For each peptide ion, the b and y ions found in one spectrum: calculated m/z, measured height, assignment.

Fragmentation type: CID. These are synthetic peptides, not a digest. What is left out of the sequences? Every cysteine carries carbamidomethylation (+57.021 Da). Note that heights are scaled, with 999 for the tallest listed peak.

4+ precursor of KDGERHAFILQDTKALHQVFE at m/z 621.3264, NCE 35
215.600;15 (b4++)
244.129;32 (b2)
265.468;2 (b7+++)
293.651;9 (b5++)
295.129;534 (y2)
301.151;7 (b3)
314.491;4 (b8+++)
330.161;7 (y5++)
352.186;2 (b9+++)
358.198;21 (y9+++)
362.180;23 (b6++)
389.880;69 (b10+++)
394.197;38 (y3)
396.540;3 (y10+++)
397.699;54 (b7++)
422.222;12 (y7++)
430.193;16 (b4)
432.567;53 (b11+++)
439.226;4 (y11+++)
470.909;128 (b12+++)
471.233;128 (b8++)
476.921;11 (y12+++)
486.269;48 (y8++)
504.592;131 (b13+++)
514.616;90 (y13+++)
522.256;91 (y4)
527.775;322 (b9++)
586.294;59 (b5)
587.317;37 (y15+++)
594.306;42 (y10++)
608.664;26 (b16+++)
633.004;60 (y16+++)
648.346;277 (b11++)
658.336;35 (y11++)
659.315;105 (y5)
685.037;46 (y17+++)
705.860;999 (b12++)
714.878;157 (y12++)
723.353;38 (b6)
728.052;58 (y18+++)
756.384;104 (b13++)
771.420;70 (y13++)
772.399;45 (y6)
779.082;635 (b20+++)
794.390;81 (b7)
820.431;61 (b14++)
843.436;102 (y7)
844.954;105 (y14++)
855.950;16 (b15++)
880.473;61 (y15++)
912.492;21 (b16++)
941.459;24 (b8)
949.002;16 (y16++)
971.531;30 (y8)
981.021;85 (b17++)
1045.051;10 (b18++)
1054.543;34 (b9)
1072.579;9 (y9)
1091.574;3 (y18++)
1094.585;3 (b19++)
1167.627;20 (b10)
1177.598;1 (y20++)
1187.605;7 (y10)
1295.686;3 (b11)
1315.664;1 (y11)
1410.712;1 (b12)
1541.832;1 (y13)

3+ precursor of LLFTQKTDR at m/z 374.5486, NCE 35
175.119;8 (y1)
196.100;1 (y3++)
227.175;102 (b2)
260.148;1 (y4++)
290.146;2 (y2)
324.177;4 (y5++)
366.226;3 (b6++)
391.194;9 (y3)
416.750;1 (b7++)
448.235;999 (y7++)
474.263;2 (b8++)
475.292;1 (b4)
504.777;120 (y8++)
519.289;7 (y4)
603.350;1 (b5)
647.347;1 (y5)
731.445;1 (b6)
748.395;1 (y6)

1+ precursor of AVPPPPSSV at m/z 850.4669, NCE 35
292.150;1 (y3)
365.218;1 (b4)
389.203;1 (y4)
462.271;1 (b5)
486.256;22 (y5)
559.324;1 (b6)
583.309;18 (y6)
646.356;2 (b7)
680.361;999 (y7)
733.388;6 (b8)
779.430;1 (y8)

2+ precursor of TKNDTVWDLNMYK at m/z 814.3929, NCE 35
230.150;7 (b2)
310.176;66 (y2)
330.172;3 (b6++)
344.193;47 (b3)
423.211;53 (b7++)
441.217;71 (y3)
459.220;122 (b4)
485.229;23 (y7++)
534.763;11 (y8++)
537.267;39 (b9++)
555.260;155 (y4)
560.267;46 (b5)
585.287;44 (y9++)
594.288;37 (b10++)
642.800;89 (y10++)
659.336;236 (b6)
668.344;399 (y5)
741.340;85 (b12++)
763.869;89 (y12++)
783.371;999 (y6)
845.415;99 (b7)
960.442;267 (b8)
969.450;569 (y7)
1068.518;165 (y8)
1073.526;67 (b9)
1169.566;212 (y9)
1187.569;43 (b10)
1284.593;120 (y10)
1318.610;70 (b11)
1398.636;384 (y11)
1481.673;57 (b12)

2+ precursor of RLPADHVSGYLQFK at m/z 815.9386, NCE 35
270.192;55 (b2)
294.181;111 (y2)
367.245;12 (b3)
422.240;81 (y3)
438.282;69 (b4)
467.249;140 (b9++)
471.258;31 (y8++)
535.324;159 (y4)
548.780;324 (b10++)
553.309;999 (b5)
597.301;40 (y10++)
605.322;163 (b11++)
632.820;34 (y11++)
669.352;836 (b12++)
681.346;26 (y12++)
690.368;34 (b6)
698.387;88 (y5)
737.888;54 (y13++)
742.886;278 (b13++)
755.409;88 (y6)
789.437;346 (b7)
842.441;199 (y7)
876.469;76 (b8)
933.490;50 (b9)
941.509;79 (y8)
1078.568;784 (y9)
1096.553;172 (b10)
1193.595;25 (y10)
1209.637;247 (b11)
1264.632;4 (y11)
1337.696;213 (b12)
1361.685;90 (y12)
1474.769;30 (y13)
1484.765;77 (b13)

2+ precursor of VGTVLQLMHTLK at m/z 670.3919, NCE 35
258.145;80 (b3)
260.197;54 (y2)
357.213;55 (b4)
361.245;239 (y3)
435.747;33 (y7++)
470.297;74 (b5)
490.273;12 (b9++)
492.289;97 (y8++)
498.303;470 (y4)
540.797;49 (b10++)
541.823;191 (y9++)
592.347;616 (y10++)
597.339;63 (b11++)
598.356;93 (b6)
620.858;415 (y11++)
629.344;555 (y5)
711.440;104 (b7)
742.428;566 (y6)
842.480;129 (b8)
870.487;853 (y7)
979.539;334 (b9)
983.571;999 (y8)
1080.587;124 (b10)
1082.639;129 (y9)
1183.687;33 (y10)
1193.671;235 (b11)
1240.708;18 (y11)

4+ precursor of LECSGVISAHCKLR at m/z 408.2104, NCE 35
139.438;1 (y3+++)
144.605;2 (y2++)
175.119;21 (y1)
208.653;3 (y3++)
238.467;7 (y5+++)
243.134;157 (b2)
262.146;12 (y6+++)
288.203;19 (y2)
288.668;77 (y4++)
403.165;4 (b3)
409.892;4 (y11+++)
416.298;29 (y3)
448.213;7 (b12+++)
490.197;41 (b4)
506.250;95 (y13+++)
527.753;45 (b10++)
542.308;206 (y9++)
547.218;900 (b5)
570.819;82 (y10++)
576.329;28 (y4)
614.335;25 (y11++)
646.286;999 (b6)
671.816;1 (b12++)
694.350;2 (y12++)
713.388;6 (y5)
728.358;1 (b13++)
758.872;1 (y13++)
759.371;39 (b7)
784.425;1 (y6)
846.403;1 (b8)
871.457;1 (y7)
917.440;1 (b9)

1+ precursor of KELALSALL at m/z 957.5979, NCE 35
316.223;1 (y3)
371.229;27 (b3)
403.255;2 (y4)
442.266;39 (b4)
516.339;3 (y5)
555.350;130 (b5)
587.376;6 (y6)
642.382;102 (b6)
700.460;9 (y7)
713.419;364 (b7)
826.503;999 (b8)
829.503;8 (y8)

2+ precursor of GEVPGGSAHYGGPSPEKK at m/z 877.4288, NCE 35
275.208;17 (y2)
286.140;4 (b3)
478.217;1 (b10++)
481.751;1 (y9++)
497.235;3 (b6)
501.303;34 (y4)
550.280;5 (y10++)
583.765;3 (b13++)
584.267;10 (b7)
588.335;2 (y5)
627.281;9 (b14++)
629.315;10 (y12++)
655.305;14 (b8)
657.826;23 (y13++)
685.388;25 (y6)
686.336;26 (y14++)
734.863;999 (y15++)
740.329;15 (b16++)
742.409;22 (y7)
784.397;292 (y16++)
792.363;44 (b9)
799.431;64 (y8)
804.376;9 (b17++)
955.427;38 (b10)
962.494;53 (y9)
1012.448;17 (b11)
1069.470;17 (b12)
1099.553;34 (y10)
1166.522;6 (b13)
1170.590;22 (y11)
1253.555;28 (b14)
1257.622;14 (y12)
1314.644;20 (y13)
1350.607;2 (b15)
1371.665;23 (y14)
1468.718;56 (y15)
1479.650;41 (b16)
1607.745;5 (b17)

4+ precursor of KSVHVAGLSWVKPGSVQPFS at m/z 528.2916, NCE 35
158.105;1 (b3++)
184.448;1 (b5+++)
208.127;1 (b6+++)
216.134;1 (b2)
226.634;2 (b4++)
227.134;2 (b7+++)
253.118;5 (y2)
276.169;6 (b5++)
293.840;1 (b9+++)
311.687;15 (b6++)
315.203;1 (b3)
340.198;4 (b7++)
350.171;117 (y3)
355.866;3 (b10+++)
388.889;7 (b11+++)
396.740;1 (b8++)
431.587;38 (b12+++)
440.256;19 (b9++)
452.262;12 (b4)
473.753;4 (y9++)
478.230;12 (y4)
523.287;1 (y10++)
533.296;33 (b10++)
551.330;40 (b5)
577.298;3 (y5)
587.665;999 (b17+++)
599.321;5 (y17+++)
616.327;8 (y11++)
622.367;8 (b6)
632.344;3 (y18+++)
646.877;32 (b12++)
659.843;35 (y12++)
661.355;15 (y19+++)
664.330;6 (y6)
669.039;281 (b19+++)
679.389;7 (b7)
695.404;3 (b13++)
716.385;2 (y13++)
721.352;1 (y7)
744.896;3 (y14++)
767.430;10 (b15++)
780.414;2 (y15++)
792.473;8 (b8)
816.965;63 (b16++)
818.404;55 (y8)
879.505;5 (b9)
880.994;61 (b17++)
898.478;1 (y17++)
929.520;1 (b18++)
946.499;3 (y9)
1045.568;1 (y10)
1065.584;2 (b10)
1164.652;2 (b11)
1231.647;1 (y11)
1292.747;1 (b12)
1318.679;1 (y12)

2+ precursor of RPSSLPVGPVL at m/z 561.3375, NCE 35
231.170;18 (y2)
254.161;59 (b2)
271.158;2 (b5++)
319.685;2 (b6++)
328.223;78 (y3)
341.193;2 (b3)
369.219;2 (b7++)
385.245;140 (y4)
397.730;18 (b8++)
428.225;37 (b4)
446.256;231 (b9++)
484.313;19 (y5)
495.790;999 (b10++)
541.309;167 (b5)
581.366;154 (y6)
638.362;13 (b6)
694.450;33 (y7)
737.430;263 (b7)
781.482;3 (y8)
794.452;168 (b8)
868.514;9 (y9)
891.505;7 (b9)
990.573;49 (b10)

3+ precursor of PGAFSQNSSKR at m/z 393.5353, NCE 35
152.111;5 (y2++)
155.081;68 (b2)
175.119;118 (y1)
195.627;6 (y3++)
226.119;70 (b3)
239.143;31 (y4++)
296.164;34 (y5++)
303.214;29 (y2)
360.193;50 (y6++)
373.187;174 (b4)
390.246;2 (y3)
403.709;98 (y7++)
460.219;59 (b5)
477.244;270 (y8++)
477.278;270 (y4)
502.743;104 (b10++)
512.762;303 (y9++)
541.273;999 (y10++)
588.278;29 (b6)
591.321;85 (y5)
702.321;16 (b7)
719.379;11 (y6)
789.353;3 (b8)
806.411;17 (y7)
876.385;1 (b9)

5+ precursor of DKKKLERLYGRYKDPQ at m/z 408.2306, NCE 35
147.076;33 (y1)
186.616;2 (b3++)
205.139;1 (b5+++)
244.129;148 (y2)
248.153;1 (b6+++)
250.663;26 (b4++)
269.477;1 (y6+++)
288.484;1 (y7+++)
300.187;6 (b7+++)
307.205;5 (b5++)
337.882;2 (b8+++)
359.156;17 (y3)
371.727;7 (b6++)
372.224;15 (b3)
380.533;11 (y9+++)
403.711;1 (y6++)
411.243;1 (b10+++)
432.222;19 (y7++)
449.777;999 (b7++)
475.581;43 (y11+++)
487.251;2 (y4)
500.319;6 (b4)
506.319;20 (b8++)
513.276;147 (y12+++)
513.754;147 (y8++)
555.974;29 (y13+++)
560.330;32 (b13+++)
570.296;6 (y9++)
598.672;58 (y14+++)
613.403;1 (b5)
616.362;1 (b10++)
631.023;2 (b15+++)
641.371;1 (y15+++)
650.314;1 (y5)
694.412;1 (b11++)
712.868;6 (y11++)
742.446;1 (b6)
775.944;7 (b12++)
806.416;1 (y6)
833.457;1 (y13++)
897.505;1 (y14++)
898.547;1 (b7)

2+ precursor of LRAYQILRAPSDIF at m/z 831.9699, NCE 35
270.192;7 (b2)
279.170;2 (y2)
341.230;3 (b3)
394.197;1 (y3)
403.214;1 (y7++)
481.229;1 (y4)
504.293;6 (b4)
507.814;45 (b8++)
516.298;1 (y9++)
543.333;12 (b9++)
578.282;11 (y5)
580.327;1 (y10++)
591.859;3 (b10++)
632.352;15 (b5)
635.375;11 (b11++)
649.319;13 (y6)
661.859;1 (y11++)
692.888;999 (b12++)
697.377;1 (y12++)
745.436;27 (b6)
749.430;45 (b13++)
775.428;7 (y13++)
805.420;15 (y7)
858.520;26 (b7)
918.504;21 (y8)
1014.621;13 (b8)
1031.588;16 (y9)
1085.658;4 (b9)
1159.647;8 (y10)
1182.711;1 (b10)
1269.743;1 (b11)
1322.710;13 (y11)
1384.770;1 (b12)
1393.747;37 (y12)
1497.854;1 (b13)
1549.849;1 (y13)